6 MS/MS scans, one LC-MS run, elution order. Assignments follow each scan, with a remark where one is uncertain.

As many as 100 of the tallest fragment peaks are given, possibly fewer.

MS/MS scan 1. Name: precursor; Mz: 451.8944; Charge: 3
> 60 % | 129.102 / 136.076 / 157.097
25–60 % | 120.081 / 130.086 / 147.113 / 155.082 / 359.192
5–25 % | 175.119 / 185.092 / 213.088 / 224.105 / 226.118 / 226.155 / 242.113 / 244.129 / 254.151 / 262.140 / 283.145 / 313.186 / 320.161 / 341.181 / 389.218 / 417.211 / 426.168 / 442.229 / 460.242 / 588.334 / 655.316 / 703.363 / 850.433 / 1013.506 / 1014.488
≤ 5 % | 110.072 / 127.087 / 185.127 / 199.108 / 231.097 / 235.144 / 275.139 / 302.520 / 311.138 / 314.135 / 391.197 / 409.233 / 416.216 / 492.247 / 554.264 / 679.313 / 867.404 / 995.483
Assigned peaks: 147.113 [y1 +K]; 262.140 [y2 +D]; 359.192 [y3 +P]; 460.242 [y4 +T]; 588.334 [y5 +K]; 703.363 [y6 +D]; 850.433 [y7 +F]; 185.092 [b2 +SP]; 242.113 [b3 +G]; 341.181 [b4 +V]; 995.483 [b9]; 129.102 [y1-H2O]; 130.086 [y1-NH3]; 244.129 [y2-H2O]; 442.229 [y4-H2O]; 224.105 [b3-H2O]; 157.097 [a2]; 313.186 [a4]; 127.087 [internal PG-CO]; 155.082 [internal PG]; 199.108 [internal TP]; 213.088 [internal PD]; 254.151 [internal PGV]; 283.145 [internal YF-CO]; 311.138 [internal YF]; 314.135 [internal TPD]; 320.161 [internal GVY]; 391.197 [internal FDK]; 417.211 [internal PGVY]; 426.168 [internal YFD]; 492.247 [internal FDKT]; 554.264 [internal YFDK]; 679.313 [internal PGVYFD]; 120.081 [F immonium]; 136.076 [Y immonium]
Top candidate: SPGVYFDKTPDK (99%)
Modified residues: none
Monoisotopic mass: 1352.6612 Da
Intensity explained: 90%
Bond coverage: 10 of 11

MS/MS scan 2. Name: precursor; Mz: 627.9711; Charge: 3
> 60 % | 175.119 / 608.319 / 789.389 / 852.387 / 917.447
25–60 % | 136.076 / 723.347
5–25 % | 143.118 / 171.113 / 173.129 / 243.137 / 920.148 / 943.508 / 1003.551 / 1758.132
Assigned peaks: 175.119 [y1 +R]; 608.319 [y5]; 723.347 [y6 +D]; 852.387 [y7 +E]; 789.389 [b6]; 917.447 [b8 +AG]; 143.118 [internal GL-CO]; 171.113 [internal GL]; 136.076 [Y immonium]
Top candidate: NRFEIEAGLEDGNYVR (90%)
Modified residues: none
Monoisotopic mass: 1880.9017 Da
Intensity explained: 84%
Bond coverage: 6 of 15

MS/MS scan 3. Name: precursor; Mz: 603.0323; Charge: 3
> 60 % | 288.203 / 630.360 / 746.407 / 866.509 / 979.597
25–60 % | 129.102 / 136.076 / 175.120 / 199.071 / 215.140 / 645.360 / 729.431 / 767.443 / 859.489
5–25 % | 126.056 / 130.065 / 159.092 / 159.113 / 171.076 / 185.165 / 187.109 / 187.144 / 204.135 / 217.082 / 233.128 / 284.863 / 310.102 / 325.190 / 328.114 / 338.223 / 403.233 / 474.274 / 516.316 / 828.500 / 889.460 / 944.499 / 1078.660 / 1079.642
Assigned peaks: 204.135 [y2 +GK]; 474.274 [y5 +NGV]; 630.360 [y7 +GV]; 729.431 [y8 +V]; 828.500 [y9 +V]; 215.140 [b2 +LT]; 767.443 [b7]; 866.509 [b8 +V]; 979.597 [b9 +L]; 1078.660 [b10 +V]; 129.102 [y1-H2O]; 187.109 [y2-NH3]; 187.144 [a2]
Top candidate: LTERPAVVLVVGVNGVGK (90%)
Modified residues: none
Monoisotopic mass: 1806.0727 Da
Intensity explained: 45%
Bond coverage: 8 of 17

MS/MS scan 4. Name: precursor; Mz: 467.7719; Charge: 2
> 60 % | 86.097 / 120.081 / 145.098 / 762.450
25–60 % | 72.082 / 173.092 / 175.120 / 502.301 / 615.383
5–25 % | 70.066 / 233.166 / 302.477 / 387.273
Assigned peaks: 175.120 [y1 +R]; 387.273 [y3 +VI]; 502.301 [y4 +D]; 615.383 [y5 +L]; 762.450 [y6 +F]; 173.092 [b2 +TA]; 145.098 [a2]; 72.082 [V immonium]; 86.097 [L/I immonium]; 120.081 [F immonium]
Top candidate: TAFLDVIR (99%)
Modified residues: none
Monoisotopic mass: 933.5284 Da
Intensity explained: 92%
Bond coverage: 5 of 7

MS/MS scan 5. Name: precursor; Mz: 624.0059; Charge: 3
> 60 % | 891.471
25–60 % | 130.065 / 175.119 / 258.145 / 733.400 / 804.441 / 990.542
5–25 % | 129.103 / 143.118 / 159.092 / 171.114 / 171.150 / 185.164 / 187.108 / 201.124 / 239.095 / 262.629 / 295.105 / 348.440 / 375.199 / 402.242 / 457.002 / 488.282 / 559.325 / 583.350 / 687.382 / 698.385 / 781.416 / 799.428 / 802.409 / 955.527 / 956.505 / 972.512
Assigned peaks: 175.119 [y1 +R]; 375.199 [y3 +AE]; 488.282 [y4 +L]; 559.325 [y5 +A]; 687.382 [y6 +Q]; 802.409 [y7 +D]; 972.512 [y9 +GL]; 583.350 [b5]; 698.385 [b6 +D]; 799.428 [b7 +T]; 955.527 [b9 +VG]; 891.471 [y16-NH3 2+]; 781.416 [b7-H2O]; 143.118 [internal GL-CO]; 171.114 [internal GL]; 201.124 [internal TV]
Top candidate: ARELLDTVGLDQALAER (99%)
Modified residues: none
Monoisotopic mass: 1868.9956 Da
Intensity explained: 50%
Bond coverage: 11 of 16
Probable co-eluting peptide: SGIVSASMLGLGR, 2+, precursor 624.34. Ions: 258.145 [b3]; 733.400 [y7]; 804.441 [y8]; 990.542 [y10]

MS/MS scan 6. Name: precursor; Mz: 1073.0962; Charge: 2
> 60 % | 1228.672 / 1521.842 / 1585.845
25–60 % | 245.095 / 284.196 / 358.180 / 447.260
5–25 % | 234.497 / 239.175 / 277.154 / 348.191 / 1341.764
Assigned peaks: 1228.672 [y12]; 1341.764 [y13 +I]; 1585.845 [y15 +PM[+15.9949]]; 284.196 [b3 +VAI]; 447.260 [b4 +Y]; 1521.842 [y15-CH4SO]; 245.095 [internal PM[+15.9949]]; 277.154 [internal IY]; 348.191 [internal AIY]; 358.180 [internal LPM[+15.9949]]
Top candidate: VAIYLPM[+15.9949]IPEAIASMLAVAR (65%); VALYLPM[+15.9949]IPEAIASMLAVAR (20%)
Mass alone cannot separate the I and L versions.

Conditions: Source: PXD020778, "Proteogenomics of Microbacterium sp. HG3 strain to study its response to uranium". organism=Microbacterium sp. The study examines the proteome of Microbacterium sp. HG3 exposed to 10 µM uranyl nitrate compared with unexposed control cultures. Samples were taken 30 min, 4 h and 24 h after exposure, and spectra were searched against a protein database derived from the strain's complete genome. Sample details: strain: HG3. Protein cleavage by trypsin. Spectra were acquired on Q Exactive HF.